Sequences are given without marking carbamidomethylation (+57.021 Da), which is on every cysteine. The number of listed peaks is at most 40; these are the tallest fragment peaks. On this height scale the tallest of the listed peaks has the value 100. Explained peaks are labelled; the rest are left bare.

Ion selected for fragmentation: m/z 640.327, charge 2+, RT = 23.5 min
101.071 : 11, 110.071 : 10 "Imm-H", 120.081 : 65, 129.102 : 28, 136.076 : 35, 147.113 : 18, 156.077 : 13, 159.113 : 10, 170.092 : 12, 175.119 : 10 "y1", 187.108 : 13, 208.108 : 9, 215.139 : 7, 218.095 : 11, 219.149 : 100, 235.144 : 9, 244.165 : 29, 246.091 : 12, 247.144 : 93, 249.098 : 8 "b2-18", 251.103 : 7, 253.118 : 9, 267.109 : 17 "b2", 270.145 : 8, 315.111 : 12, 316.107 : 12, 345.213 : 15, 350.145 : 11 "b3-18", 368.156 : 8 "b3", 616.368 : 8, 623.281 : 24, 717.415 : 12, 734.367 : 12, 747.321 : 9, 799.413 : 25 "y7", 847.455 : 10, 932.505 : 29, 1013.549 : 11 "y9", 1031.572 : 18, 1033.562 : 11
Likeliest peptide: EHTLPIMGPER (90%)
PTMs: none
Molecular formula: C55H90N16O17S
Theoretical neutral mass: 1278.6391 Da
Cleavages seen: 4 of 10
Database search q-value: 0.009
Neutral mass: 1278.639 Da
Residues the ladder does not order: E1-H2, P5-E10

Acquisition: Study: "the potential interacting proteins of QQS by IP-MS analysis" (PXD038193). The sample was obtained from Arabidopsis thaliana. The enzyme used for digestion was trypsin. Spectra were acquired by HCD fragmentation; the instrument was LTQ.